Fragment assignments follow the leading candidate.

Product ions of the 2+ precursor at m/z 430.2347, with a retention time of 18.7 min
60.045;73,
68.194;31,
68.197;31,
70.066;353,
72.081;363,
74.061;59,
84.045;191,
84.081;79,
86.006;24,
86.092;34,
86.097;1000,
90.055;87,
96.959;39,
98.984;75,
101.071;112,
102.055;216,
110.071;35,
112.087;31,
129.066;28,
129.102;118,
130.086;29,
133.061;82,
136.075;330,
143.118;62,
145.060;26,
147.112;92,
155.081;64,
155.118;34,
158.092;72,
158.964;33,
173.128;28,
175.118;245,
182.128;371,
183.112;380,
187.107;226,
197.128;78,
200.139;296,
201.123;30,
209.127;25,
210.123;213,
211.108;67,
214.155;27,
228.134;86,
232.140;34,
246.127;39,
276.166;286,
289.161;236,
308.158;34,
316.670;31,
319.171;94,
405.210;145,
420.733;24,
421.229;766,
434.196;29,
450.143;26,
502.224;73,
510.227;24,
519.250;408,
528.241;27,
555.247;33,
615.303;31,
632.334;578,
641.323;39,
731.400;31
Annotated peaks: y1 175.118; y2 276.166; y3 405.210; y4 519.250; y5 632.334; y5²⁺ 316.670; y6 731.400; b2 228.134; y1-NH3 158.092; y4-NH3 502.224; y5-NH3 615.303; y5-NH3²⁺ 308.158; b2-H2O 210.123; b2-NH3 211.108; a1 101.071; a2 200.139; parent-H2O²⁺ 421.229; immonium V 72.081; immonium T 74.061; immonium E-H2O 84.045; immonium L/I 86.097; immonium E 102.055; immonium R-NH3 112.087
Sequence: QVLNETR
How sure: 0.99
Modifications: none
Intensity explained: 60%
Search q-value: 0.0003
Measured neutral mass: 858.455 Da
Order not shown by the fragments: none

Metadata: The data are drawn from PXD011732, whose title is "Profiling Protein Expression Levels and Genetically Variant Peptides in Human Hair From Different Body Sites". Biological source: Homo sapiens. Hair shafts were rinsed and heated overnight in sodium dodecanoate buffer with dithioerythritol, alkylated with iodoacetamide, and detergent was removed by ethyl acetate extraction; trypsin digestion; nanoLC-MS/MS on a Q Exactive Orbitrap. Peptides were generated by digestion with trypsin. Precursors were fragmented using HCD; instrument: Q Exactive.